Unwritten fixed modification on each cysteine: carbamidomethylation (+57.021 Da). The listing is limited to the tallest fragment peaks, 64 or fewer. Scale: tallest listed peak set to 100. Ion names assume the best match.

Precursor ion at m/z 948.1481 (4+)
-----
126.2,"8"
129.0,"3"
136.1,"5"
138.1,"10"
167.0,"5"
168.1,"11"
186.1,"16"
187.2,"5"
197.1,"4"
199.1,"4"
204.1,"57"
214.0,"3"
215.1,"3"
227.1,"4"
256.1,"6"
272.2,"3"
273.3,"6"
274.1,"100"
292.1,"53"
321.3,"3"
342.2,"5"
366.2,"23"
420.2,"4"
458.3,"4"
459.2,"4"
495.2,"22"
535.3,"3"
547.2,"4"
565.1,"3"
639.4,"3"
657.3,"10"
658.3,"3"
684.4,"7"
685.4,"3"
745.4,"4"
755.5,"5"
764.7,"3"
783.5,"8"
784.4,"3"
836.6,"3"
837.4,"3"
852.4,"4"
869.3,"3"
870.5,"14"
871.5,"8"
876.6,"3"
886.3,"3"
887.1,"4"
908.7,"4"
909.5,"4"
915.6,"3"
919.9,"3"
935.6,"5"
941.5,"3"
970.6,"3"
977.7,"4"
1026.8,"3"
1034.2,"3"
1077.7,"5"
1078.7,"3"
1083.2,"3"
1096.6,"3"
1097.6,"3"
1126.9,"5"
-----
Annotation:
321.3,y3
420.2,y4
535.3,y5
836.6,y8
935.6,y16^2
272.2,b2
458.3,b3
684.4,b5
783.5,b6
870.5,b7
1096.6,b9
657.3,b11^2
1083.2,y19-98^2
685.4,b5 iso1
784.4,b6 iso1
871.5,b7 iso1
Proposed sequence: DRWPEVSPEDTQSLS(ph)LS(ph)EES(ph)PSKETSLDVSSK [25%]; alternatively DRWPEVSPEDTQS(ph)LSLS(ph)EES(ph)PSKETSLDVSSK [20%]; alternatively DRWPEVSPEDT(ph)QSLSLS(ph)EES(ph)PSKETSLDVSSK [15%]; alternatively DRWPEVSPEDTQSLS(ph)LSEES(ph)PS(ph)KETSLDVSSK [5%]; alternatively other [35%]

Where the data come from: The sample was prepared from Homo sapiens. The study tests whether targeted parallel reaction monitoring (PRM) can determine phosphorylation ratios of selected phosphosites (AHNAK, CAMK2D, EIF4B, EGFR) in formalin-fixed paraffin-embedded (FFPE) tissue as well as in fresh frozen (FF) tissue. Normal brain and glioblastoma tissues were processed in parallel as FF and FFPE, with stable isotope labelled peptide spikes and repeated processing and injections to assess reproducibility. Sample details: material: fresh frozen brain tissue; clinical group: normal brain. Instrument of acquisition: Orbitrap Fusion Lumos. Low-resolution MS/MS; allow 0.5 m/z on fragment masses.